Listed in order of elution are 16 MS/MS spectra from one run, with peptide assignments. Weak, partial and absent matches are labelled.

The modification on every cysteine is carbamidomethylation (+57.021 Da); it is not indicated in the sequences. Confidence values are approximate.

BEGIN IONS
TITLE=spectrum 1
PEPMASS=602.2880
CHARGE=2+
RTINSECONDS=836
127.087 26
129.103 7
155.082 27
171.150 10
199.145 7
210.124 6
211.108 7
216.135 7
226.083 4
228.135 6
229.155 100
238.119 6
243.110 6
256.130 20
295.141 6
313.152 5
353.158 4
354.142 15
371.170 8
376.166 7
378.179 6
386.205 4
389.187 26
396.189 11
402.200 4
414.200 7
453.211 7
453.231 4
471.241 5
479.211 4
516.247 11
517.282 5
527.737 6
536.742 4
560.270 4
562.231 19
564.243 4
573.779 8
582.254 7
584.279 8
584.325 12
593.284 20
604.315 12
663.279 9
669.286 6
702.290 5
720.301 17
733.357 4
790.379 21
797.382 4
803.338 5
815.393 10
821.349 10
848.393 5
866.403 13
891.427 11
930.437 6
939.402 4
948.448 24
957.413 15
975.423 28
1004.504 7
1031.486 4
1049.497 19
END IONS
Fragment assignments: 229.155 is y2 | 389.187 is y3 | 517.282 is y4 | 604.315 is y5 | 733.357 is y6 | 790.379 is y7 | 891.427 is y8 | 948.448 is y9 | 1049.497 is y10 | 573.779 is y11++ | 155.082 is b2 | 256.130 is b3 | 313.152 is b4 | 414.200 is b5 | 815.393 is b9 | 975.423 is b10 | 536.742 is b11++ | 930.437 is y9-H2O | 1031.486 is y10-H2O | 516.247 is y10-H2O++ | 238.119 is b3-H2O | 295.141 is b4-H2O | 396.189 is b5-H2O | 453.211 is b6-H2O | 582.254 is b7-H2O | 669.286 is b8-H2O | 797.382 is b9-H2O | 957.413 is b10-H2O | 479.211 is b10-H2O++ | 527.737 is b11-H2O++ | 127.087 is a2 | 228.135 is a3 | 386.205 is a5 | 593.284 is precursor-H2O++ | 216.135 is internal-SK | 376.166 is internal-SKC | 402.200 is internal-GESK
Proposed peptide: GPTGTGESKCPL
Match confidence: 0.99
Other possibilities: none found

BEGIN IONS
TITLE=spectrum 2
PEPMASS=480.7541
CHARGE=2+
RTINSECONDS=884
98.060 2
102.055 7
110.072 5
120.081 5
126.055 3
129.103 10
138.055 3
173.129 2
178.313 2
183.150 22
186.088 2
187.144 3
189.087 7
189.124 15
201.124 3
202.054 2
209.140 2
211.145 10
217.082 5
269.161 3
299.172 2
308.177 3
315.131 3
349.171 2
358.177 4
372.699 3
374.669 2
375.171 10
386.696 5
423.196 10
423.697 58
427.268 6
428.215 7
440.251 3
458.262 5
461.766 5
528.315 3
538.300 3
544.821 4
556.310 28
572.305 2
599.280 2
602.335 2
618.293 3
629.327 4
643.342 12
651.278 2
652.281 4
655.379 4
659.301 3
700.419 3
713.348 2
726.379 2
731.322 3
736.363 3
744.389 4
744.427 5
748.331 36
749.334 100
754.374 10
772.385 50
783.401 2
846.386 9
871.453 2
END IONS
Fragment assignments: 189.124 is y2 | 744.427 is y8 | 217.082 is b2 | 458.262 is b4 | 572.305 is b6 | 643.342 is b7 | 772.385 is b8 | 386.696 is b8++ | 871.453 is b9 | 428.215 is y5-H2O | 440.251 is b4-H2O | 754.374 is b8-H2O | 189.087 is a2 | 744.389 is a8 | 186.088 is internal-GGA | 299.172 is internal-LGGA | 315.131 is internal-GGAE | 102.055 is immonium E
Proposed peptide: SEKLGGAEVA
Match confidence: 0.99
Other possibilities: none found

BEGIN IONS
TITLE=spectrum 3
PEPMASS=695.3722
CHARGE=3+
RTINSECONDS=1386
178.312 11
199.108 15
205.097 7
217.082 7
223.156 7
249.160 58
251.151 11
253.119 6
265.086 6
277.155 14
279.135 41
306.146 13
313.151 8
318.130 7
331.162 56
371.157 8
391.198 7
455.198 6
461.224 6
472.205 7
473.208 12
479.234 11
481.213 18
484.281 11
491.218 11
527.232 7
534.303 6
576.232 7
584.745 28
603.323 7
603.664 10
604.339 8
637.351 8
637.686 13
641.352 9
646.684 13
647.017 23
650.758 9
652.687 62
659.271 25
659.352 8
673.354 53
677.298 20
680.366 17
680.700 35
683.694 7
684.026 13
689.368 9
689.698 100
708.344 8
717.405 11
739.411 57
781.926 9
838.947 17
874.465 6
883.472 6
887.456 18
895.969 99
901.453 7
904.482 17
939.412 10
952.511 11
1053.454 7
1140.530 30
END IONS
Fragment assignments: 739.411 is y6 | 534.303 is y9++ | 904.482 is y15++ | 603.323 is y15+++ | 277.155 is b2 | 391.198 is b3 | 673.354 is b11++ | 717.405 is y12-NH3++ | 781.926 is y13-NH3++ | 838.947 is y14-NH3++ | 895.969 is y15-NH3++ | 952.511 is y16-NH3++ | 249.160 is a2 | 689.368 is precursor-H2O+++ | 689.698 is precursor-NH3+++
Proposed peptide: YINNEQVRTARPPLREQ
Match confidence: 0.80
Other possibilities: none found

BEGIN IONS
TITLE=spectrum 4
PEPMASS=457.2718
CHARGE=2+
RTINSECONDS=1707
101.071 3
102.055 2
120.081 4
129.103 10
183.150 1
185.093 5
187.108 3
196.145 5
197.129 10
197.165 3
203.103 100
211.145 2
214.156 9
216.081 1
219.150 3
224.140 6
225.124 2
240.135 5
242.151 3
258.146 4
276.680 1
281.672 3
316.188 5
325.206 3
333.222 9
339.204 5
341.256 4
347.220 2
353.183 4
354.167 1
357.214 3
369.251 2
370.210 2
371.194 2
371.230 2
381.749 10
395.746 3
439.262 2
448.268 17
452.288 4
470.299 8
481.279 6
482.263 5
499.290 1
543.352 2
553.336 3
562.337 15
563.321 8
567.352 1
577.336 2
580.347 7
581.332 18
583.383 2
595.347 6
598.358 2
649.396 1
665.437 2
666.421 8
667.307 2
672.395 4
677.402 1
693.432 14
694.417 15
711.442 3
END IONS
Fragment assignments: 203.103 is y2 | 316.188 is y3 | 543.352 is y5 | 672.395 is y6 | 242.151 is b2 | 371.194 is b3 | 499.290 is b4 | 598.358 is b5 | 711.442 is b6 | 185.093 is y2-H2O | 224.140 is b2-H2O | 225.124 is b2-NH3 | 353.183 is b3-H2O | 354.167 is b3-NH3 | 481.279 is b4-H2O | 482.263 is b4-NH3 | 580.347 is b5-H2O | 581.332 is b5-NH3 | 693.432 is b6-H2O | 694.417 is b6-NH3 | 347.220 is b6-H2O++ | 395.746 is b7-H2O++ | 101.071 is a1 | 214.156 is a2 | 448.268 is precursor-H2O++ | 183.150 is internal-LP-CO | 211.145 is internal-LP | 240.135 is internal-EK-H2O | 258.146 is internal-EK | 339.204 is internal-EKV-H2O | 341.256 is internal-KVL | 357.214 is internal-EKV | 371.230 is internal-LEK | 470.299 is internal-LEKV | 102.055 is immonium E
Proposed peptide: QLEKVLPS
Match confidence: 0.99
Other possibilities: none found

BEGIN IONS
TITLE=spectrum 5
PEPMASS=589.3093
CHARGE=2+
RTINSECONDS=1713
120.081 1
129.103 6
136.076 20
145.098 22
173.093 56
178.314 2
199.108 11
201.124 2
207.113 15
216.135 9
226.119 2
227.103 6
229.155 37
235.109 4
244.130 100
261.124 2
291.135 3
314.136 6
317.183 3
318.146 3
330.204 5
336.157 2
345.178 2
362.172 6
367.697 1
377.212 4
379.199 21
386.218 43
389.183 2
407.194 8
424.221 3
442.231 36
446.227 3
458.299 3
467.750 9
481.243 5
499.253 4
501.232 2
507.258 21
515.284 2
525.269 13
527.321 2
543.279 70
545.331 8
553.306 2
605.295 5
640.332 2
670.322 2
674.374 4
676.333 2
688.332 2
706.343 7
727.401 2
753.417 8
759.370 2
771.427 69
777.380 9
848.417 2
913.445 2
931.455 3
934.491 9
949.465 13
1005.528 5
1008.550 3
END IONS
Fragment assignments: 229.155 is y2 | 330.204 is y3 | 458.299 is y4 | 545.331 is y5 | 674.374 is y6 | 771.427 is y7 | 386.218 is y7++ | 934.491 is y8 | 467.750 is y8++ | 1005.528 is y9 | 173.093 is b2 | 244.130 is b3 | 407.194 is b4 | 848.417 is b8 | 949.465 is b9 | 527.321 is y5-H2O | 753.417 is y7-H2O | 377.212 is y7-H2O++ | 226.119 is b3-H2O | 389.183 is b4-H2O | 931.455 is b9-H2O | 145.098 is a2 | 216.135 is a3 | 379.199 is a4 | 199.108 is internal-TP | 207.113 is internal-AY-CO | 227.103 is internal-PE | 235.109 is internal-AY | 261.124 is internal-YP | 314.136 is internal-PES | 317.183 is internal-SKT | 345.178 is internal-ESK | 442.231 is internal-PESK | 446.227 is internal-ESKT | 543.279 is internal-PESKT | 640.332 is internal-PESKTP | 136.076 is immonium Y
Proposed peptide: TAAYPESKTPL
Match confidence: 0.99
Other possibilities: none found

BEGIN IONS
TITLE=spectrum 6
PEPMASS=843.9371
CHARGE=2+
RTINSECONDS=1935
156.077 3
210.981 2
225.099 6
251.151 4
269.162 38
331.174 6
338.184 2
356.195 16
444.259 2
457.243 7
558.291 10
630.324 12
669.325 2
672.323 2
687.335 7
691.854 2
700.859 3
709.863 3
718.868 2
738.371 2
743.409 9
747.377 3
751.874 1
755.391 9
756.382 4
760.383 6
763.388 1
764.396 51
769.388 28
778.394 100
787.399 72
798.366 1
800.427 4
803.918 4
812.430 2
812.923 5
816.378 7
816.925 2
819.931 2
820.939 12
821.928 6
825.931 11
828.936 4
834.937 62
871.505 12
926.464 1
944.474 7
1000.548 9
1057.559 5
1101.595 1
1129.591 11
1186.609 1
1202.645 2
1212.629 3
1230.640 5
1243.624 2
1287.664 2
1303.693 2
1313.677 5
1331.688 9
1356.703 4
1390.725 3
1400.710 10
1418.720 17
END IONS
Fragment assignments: 269.162 is y2 | 356.195 is y3 | 457.243 is y4 | 558.291 is y5 | 687.335 is y6 | 816.378 is y7 | 944.474 is y8 | 1057.559 is y9 | 1186.609 is y10 | 1243.624 is y11 | 1356.703 is y12 | 800.427 is y14++ | 331.174 is b3 | 444.259 is b4 | 630.324 is b6 | 743.409 is b7 | 871.505 is b8 | 1000.548 is b9 | 1129.591 is b10 | 1230.640 is b11 | 1331.688 is b12 | 1418.720 is b13 | 709.863 is b13++ | 778.394 is b14++ | 251.151 is y2-H2O | 338.184 is y3-H2O | 669.325 is y6-H2O | 798.366 is y7-H2O | 926.464 is y8-H2O | 1212.629 is b11-H2O | 1313.677 is b12-H2O | 1400.710 is b13-H2O | 700.859 is b13-H2O++ | 769.388 is b14-H2O++ | 1101.595 is a10 | 1202.645 is a11 | 1303.693 is a12 | 1390.725 is a13 | 834.937 is precursor-H2O++ | 225.099 is internal-SH
Proposed peptide: SSRIGEIKEETTSHL
Match confidence: 0.99
Other possibilities: none found

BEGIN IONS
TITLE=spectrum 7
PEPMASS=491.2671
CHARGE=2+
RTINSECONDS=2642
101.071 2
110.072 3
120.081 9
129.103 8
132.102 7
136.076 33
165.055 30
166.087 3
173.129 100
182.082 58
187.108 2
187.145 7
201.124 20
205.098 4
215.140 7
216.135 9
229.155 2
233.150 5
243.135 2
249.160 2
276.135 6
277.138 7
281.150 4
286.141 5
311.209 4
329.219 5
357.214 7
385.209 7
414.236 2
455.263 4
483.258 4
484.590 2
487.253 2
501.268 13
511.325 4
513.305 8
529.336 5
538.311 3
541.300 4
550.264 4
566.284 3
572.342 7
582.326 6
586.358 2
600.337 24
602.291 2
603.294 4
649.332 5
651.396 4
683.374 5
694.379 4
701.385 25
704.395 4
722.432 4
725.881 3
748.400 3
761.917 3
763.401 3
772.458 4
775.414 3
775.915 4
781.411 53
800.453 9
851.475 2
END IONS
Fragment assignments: 182.082 is y1 | 281.150 is y2 | 566.284 is y5 | 694.379 is y6 | 781.411 is y7 | 201.124 is b2 | 529.336 is b5 | 586.358 is b6 | 701.385 is b7 | 800.453 is b8 | 763.401 is y7-H2O | 511.325 is b5-H2O | 683.374 is b7-H2O | 173.129 is a2 | 772.458 is a8 | 216.135 is internal-SK | 286.141 is internal-LGD | 311.209 is internal-LSK-H2O | 329.219 is internal-LSK | 385.209 is internal-LGDV | 414.236 is internal-KLGD | 136.076 is immonium Y
Proposed peptide: SLSKLGDVY
Match confidence: 0.99
Other possibilities: none found

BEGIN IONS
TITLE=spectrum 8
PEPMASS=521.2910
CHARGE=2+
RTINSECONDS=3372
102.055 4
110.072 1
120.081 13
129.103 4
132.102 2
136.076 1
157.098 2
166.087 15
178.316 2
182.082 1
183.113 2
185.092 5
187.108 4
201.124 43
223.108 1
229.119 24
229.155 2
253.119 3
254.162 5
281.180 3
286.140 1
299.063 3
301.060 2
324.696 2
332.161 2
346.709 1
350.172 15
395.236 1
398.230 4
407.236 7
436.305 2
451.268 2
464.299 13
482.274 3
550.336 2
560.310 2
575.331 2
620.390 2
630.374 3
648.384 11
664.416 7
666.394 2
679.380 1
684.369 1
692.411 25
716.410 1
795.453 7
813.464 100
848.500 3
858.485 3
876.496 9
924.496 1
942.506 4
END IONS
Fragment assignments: 166.087 is y1 | 253.119 is y2 | 350.172 is y3 | 560.310 is y5 | 716.410 is y6 | 813.464 is y7 | 407.236 is y7++ | 942.506 is y8 | 229.119 is b2 | 482.274 is b4 | 692.411 is b6 | 346.709 is b6++ | 395.236 is b7++ | 876.496 is b8 | 332.161 is y3-H2O | 795.453 is y7-H2O | 398.230 is y7-H2O++ | 924.496 is y8-H2O | 858.485 is b8-H2O | 201.124 is a2 | 664.416 is a6 | 848.500 is a8 | 157.098 is internal-PS-CO | 185.092 is internal-PS | 254.162 is internal-PR | 464.299 is internal-PRPL | 648.384 is internal-PRPLPS | 102.055 is immonium E | 120.081 is immonium F
Proposed peptide: VEPRPLPSF
Match confidence: 0.99
Other possibilities: none found

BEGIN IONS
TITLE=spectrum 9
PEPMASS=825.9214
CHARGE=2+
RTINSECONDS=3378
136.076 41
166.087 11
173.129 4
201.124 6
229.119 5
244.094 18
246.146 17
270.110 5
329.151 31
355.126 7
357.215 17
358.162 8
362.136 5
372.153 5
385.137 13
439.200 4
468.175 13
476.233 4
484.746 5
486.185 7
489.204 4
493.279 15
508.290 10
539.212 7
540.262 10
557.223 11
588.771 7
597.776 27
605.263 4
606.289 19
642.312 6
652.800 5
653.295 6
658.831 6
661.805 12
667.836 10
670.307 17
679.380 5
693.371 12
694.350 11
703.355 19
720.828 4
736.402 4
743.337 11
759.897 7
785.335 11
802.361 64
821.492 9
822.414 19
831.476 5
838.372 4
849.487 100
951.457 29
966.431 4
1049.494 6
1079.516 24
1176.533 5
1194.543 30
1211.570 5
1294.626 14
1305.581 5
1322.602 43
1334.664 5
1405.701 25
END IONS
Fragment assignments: 246.146 is y2 | 802.361 is y8 | 1294.626 is y13 | 357.215 is b3 | 679.380 is b6 | 736.402 is b7 | 849.487 is b8 | 1334.664 is b13 | 667.836 is b13++ | 1405.701 is b14 | 703.355 is b14++ | 759.897 is b15++ | 229.119 is y2-NH3 | 785.335 is y8-NH3 | 831.476 is b8-H2O | 493.279 is b10-H2O++ | 658.831 is b13-H2O++ | 694.350 is b14-H2O++ | 821.492 is a8 | 270.110 is internal-PGD | 385.137 is internal-PGDD | 486.185 is internal-PGDDT | 557.223 is internal-PGDDTA
Proposed peptide: KVEPPQGIPGDDTALN
Match confidence: 0.90
Other possibilities: none found

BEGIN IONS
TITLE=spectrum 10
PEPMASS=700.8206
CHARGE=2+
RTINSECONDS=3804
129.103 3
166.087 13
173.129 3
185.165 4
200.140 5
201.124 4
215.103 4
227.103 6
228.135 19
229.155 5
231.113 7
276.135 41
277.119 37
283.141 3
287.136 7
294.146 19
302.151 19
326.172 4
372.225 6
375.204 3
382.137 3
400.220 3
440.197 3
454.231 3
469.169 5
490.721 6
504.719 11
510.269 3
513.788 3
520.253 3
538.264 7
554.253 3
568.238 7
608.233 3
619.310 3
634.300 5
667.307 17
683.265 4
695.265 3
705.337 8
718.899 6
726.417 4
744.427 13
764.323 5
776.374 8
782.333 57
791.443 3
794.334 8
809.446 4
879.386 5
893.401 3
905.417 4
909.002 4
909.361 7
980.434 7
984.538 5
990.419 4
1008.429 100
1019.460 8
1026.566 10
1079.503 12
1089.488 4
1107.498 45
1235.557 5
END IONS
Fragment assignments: 166.087 is y1 | 294.146 is y2 | 619.310 is y5 | 215.103 is b2 | 538.264 is b5 | 667.307 is b6 | 782.333 is b7 | 879.386 is b8 | 440.197 is b8++ | 1008.429 is b9 | 504.719 is b9++ | 1107.498 is b10 | 554.253 is b10++ | 1235.557 is b11 | 276.135 is y2-H2O | 277.119 is y2-NH3 | 375.204 is y3-H2O | 520.253 is b5-H2O | 764.323 is b7-H2O | 990.419 is b9-H2O | 1089.488 is b10-H2O | 510.269 is a5 | 980.434 is a9 | 1079.503 is a10 | 200.140 is internal-VQ-CO | 227.103 is internal-PE | 228.135 is internal-VQ | 326.172 is internal-PEV | 382.137 is internal-HED | 454.231 is internal-PEVQ | 469.169 is internal-SHED
Proposed peptide: VDVSHEDPEVQF
Match confidence: 0.99
Other possibilities: none found

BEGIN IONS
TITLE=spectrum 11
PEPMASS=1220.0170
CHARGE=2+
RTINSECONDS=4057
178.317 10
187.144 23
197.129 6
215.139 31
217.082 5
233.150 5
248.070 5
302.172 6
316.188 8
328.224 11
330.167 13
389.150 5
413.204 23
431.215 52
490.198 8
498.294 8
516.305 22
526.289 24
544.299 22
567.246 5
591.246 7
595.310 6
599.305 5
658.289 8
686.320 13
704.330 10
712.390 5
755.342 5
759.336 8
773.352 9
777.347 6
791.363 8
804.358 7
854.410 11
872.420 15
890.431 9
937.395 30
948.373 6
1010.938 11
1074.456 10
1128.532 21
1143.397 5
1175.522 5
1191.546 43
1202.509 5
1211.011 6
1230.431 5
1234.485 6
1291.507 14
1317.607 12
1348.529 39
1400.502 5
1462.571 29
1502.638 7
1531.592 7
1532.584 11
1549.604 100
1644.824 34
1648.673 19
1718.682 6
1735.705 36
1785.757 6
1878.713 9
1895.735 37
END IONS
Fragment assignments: 233.150 is y2 | 567.246 is y5 | 937.395 is y9 | 1074.456 is y10 | 1234.485 is y11 | 1291.507 is y12 | 1348.529 is y13 | 1462.571 is y14 | 1549.604 is y15 | 1648.673 is y16 | 1735.705 is y17 | 1895.735 is y18 | 948.373 is y18++ | 215.139 is b2 | 316.188 is b3 | 431.215 is b4 | 544.299 is b5 | 704.330 is b6 | 791.363 is b7 | 890.431 is b8 | 1502.638 is b14 | 1785.757 is b17 | 302.172 is y3-H2O | 1531.592 is y15-H2O | 1532.584 is y15-NH3 | 1718.682 is y17-NH3 | 1878.713 is y18-NH3 | 197.129 is b2-H2O | 413.204 is b4-H2O | 526.289 is b5-H2O | 686.320 is b6-H2O | 773.352 is b7-H2O | 872.420 is b8-H2O | 187.144 is a2 | 516.305 is a5 | 1211.011 is precursor-H2O++ | 217.082 is internal-TD | 248.070 is internal-CS | 330.167 is internal-LTD | 389.150 is internal-DIC | 490.198 is internal-TDIC
Proposed peptide: TLTDICSVSNGGCHPDASCSSTL
Match confidence: 0.99
Other possibilities: none found

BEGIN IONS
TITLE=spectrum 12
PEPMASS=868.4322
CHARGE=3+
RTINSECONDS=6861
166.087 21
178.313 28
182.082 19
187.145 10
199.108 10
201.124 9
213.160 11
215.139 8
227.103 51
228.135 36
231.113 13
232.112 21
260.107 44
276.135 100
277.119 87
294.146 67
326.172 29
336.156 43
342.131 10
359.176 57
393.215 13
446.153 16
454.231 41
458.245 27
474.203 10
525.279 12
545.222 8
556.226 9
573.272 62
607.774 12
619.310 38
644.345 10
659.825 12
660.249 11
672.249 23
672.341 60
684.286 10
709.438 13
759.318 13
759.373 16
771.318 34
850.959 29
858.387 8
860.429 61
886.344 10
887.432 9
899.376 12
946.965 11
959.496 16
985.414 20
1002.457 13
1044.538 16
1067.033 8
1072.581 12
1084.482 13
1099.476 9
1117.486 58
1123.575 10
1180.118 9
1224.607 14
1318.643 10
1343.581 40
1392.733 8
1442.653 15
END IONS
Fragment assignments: 182.082 is y1 | 336.156 is y3 | 860.429 is y8 | 959.496 is y9 | 1072.581 is y10 | 213.160 is b2 | 1044.538 is b10 | 1123.575 is b11-H2O
Proposed peptide: VLYPLQN[Deamidated]GSAPCTELVPRAAEPGY
Match confidence: 0.85
Other possibilities: none found

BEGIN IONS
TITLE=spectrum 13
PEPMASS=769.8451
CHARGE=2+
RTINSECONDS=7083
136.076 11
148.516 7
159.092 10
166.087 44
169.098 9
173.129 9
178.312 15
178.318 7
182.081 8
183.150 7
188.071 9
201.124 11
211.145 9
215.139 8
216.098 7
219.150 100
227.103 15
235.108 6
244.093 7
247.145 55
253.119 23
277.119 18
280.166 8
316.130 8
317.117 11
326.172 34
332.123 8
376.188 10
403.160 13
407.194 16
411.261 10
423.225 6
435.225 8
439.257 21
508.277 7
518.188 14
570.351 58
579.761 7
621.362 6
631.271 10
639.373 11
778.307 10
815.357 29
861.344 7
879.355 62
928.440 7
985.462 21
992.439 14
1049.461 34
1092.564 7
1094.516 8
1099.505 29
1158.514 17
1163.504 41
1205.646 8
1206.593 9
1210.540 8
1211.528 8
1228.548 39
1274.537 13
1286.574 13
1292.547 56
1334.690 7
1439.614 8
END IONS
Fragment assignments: 166.087 is y1 | 253.119 is y2 | 518.188 is y5 | 631.271 is y6 | 778.307 is y7 | 879.355 is y8 | 992.439 is y9 | 1049.461 is y10 | 1163.504 is y11 | 1292.547 is y12 | 1439.614 is y13 | 247.145 is b2 | 376.188 is b3 | 1158.514 is b10 | 1286.574 is b12 | 235.108 is y2-H2O | 815.357 is y8-CH4SO | 861.344 is y8-H2O | 928.440 is y9-CH4SO | 985.462 is y10-CH4SO | 1099.505 is y11-CH4SO | 1228.548 is y12-CH4SO | 1274.537 is y12-H2O | 1094.516 is b10-CH4SO | 219.150 is a2 | 215.139 is internal-IT | 216.098 is internal-AGS | 244.093 is internal-EN | 277.119 is internal-FE
Proposed peptide: VFENGITM[Oxidation]LDAGSF + a sodium ion in place of a proton (+21.982 Da) (site open)
Match confidence: 0.90
Other possibilities: none found

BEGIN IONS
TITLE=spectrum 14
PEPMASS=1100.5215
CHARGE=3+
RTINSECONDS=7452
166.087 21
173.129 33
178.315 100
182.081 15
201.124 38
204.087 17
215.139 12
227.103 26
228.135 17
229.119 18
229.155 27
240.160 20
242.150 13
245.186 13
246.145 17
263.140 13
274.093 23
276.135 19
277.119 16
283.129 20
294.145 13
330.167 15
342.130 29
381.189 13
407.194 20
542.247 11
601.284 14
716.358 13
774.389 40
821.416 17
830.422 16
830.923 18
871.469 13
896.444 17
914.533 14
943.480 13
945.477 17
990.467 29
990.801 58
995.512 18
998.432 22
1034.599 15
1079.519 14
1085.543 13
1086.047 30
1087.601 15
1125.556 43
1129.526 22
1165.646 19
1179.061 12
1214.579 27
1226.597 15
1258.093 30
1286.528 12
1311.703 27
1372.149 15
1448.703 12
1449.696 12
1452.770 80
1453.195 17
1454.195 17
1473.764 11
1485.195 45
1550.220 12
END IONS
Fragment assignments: 182.081 is y1 | 1448.703 is y12 | 1129.526 is y18++ | 1179.061 is y19++ | 1214.579 is y20++ | 1258.093 is y21++ | 1372.149 is y23++ | 1485.195 is y25++ | 990.467 is y25+++ | 201.124 is b2 | 330.167 is b3 | 1453.195 is y25-CH4SO++ | 173.129 is a2 | 990.801 is y25+++ isotope | 1449.696 is y12 isotope
Proposed peptide: SLEPEDLSAVTM[Oxidation]ERFEPQINAEESEIRY with an M+1 precursor
Match confidence: 0.90
Other possibilities: none found

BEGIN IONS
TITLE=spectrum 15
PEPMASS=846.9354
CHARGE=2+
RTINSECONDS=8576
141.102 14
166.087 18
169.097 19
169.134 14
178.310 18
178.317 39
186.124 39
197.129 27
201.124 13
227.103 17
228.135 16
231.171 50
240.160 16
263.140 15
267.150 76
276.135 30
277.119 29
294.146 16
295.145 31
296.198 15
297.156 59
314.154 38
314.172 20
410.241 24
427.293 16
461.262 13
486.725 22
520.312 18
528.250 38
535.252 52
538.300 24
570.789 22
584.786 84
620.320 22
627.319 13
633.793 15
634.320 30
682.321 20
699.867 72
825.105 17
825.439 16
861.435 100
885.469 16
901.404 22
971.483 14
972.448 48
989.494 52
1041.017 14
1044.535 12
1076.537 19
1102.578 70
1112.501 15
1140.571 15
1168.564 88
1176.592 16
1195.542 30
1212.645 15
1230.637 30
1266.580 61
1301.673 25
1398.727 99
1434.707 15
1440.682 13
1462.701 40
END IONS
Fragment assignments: 231.171 is y2 | 427.293 is y4 | 861.435 is y8 | 989.494 is y9 | 1102.578 is y10 | 1230.637 is y11 | 1301.673 is y12 | 1398.727 is y13 | 295.145 is b2 | 1195.542 is b10 | 1266.580 is b11 | 1462.701 is b13 | 971.483 is y9-H2O | 267.150 is a2 | 1434.707 is a13 | 296.198 is internal-PVV | 297.156 is internal-PAQ | 410.241 is internal-PAQI | 538.300 is internal-PAQIQ
Proposed peptide: FFPAQIQPEDAPVVL with a sodium ion in place of a proton (+21.982 Da); the site is not settled
Match confidence: 0.90
Other possibilities: none found

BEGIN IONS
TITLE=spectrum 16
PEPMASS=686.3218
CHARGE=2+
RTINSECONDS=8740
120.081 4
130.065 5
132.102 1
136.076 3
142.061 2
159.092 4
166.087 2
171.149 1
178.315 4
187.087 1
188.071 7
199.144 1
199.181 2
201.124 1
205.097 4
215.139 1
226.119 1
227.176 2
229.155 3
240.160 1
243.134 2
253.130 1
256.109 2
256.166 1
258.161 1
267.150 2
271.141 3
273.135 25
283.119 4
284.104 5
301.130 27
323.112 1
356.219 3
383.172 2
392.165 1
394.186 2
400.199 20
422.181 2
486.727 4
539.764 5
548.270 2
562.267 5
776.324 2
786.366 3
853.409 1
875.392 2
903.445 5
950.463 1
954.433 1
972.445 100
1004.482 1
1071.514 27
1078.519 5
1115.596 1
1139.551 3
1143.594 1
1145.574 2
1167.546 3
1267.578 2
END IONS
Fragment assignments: 205.097 is y1 | 776.324 is y6 | 875.392 is y7 | 972.445 is y8 | 1071.514 is y9 | 301.130 is b2 | 400.199 is b3 | 1004.482 is b9 | 1167.546 is b10 | 187.087 is y1-H2O | 954.433 is y8-H2O | 283.119 is b2-H2O | 284.104 is b2-NH3 | 383.172 is b3-NH3 | 273.135 is a2 | 1139.551 is a10 | 201.124 is internal-VT | 548.270 is internal-PVTVE[Cation:Na] | 136.076 is immonium Y | 159.092 is immonium W
Proposed peptide: NWVPVTVEGYW with a sodium ion in place of a proton (+21.982 Da); the site is not settled
Match confidence: 0.90
Other possibilities: none found

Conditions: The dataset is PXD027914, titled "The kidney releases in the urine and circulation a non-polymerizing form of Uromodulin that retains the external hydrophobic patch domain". This sample is of Homo sapiens origin. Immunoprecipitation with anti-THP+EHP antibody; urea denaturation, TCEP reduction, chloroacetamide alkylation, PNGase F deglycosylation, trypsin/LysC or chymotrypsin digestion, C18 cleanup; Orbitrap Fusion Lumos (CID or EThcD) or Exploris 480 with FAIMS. Sample conditions: method: Orbitrap Fusion Lumos, chymotrypsin digest, EThcD. The proteins underwent chymotrypsin digestion. Note that fragmentation was by HCD.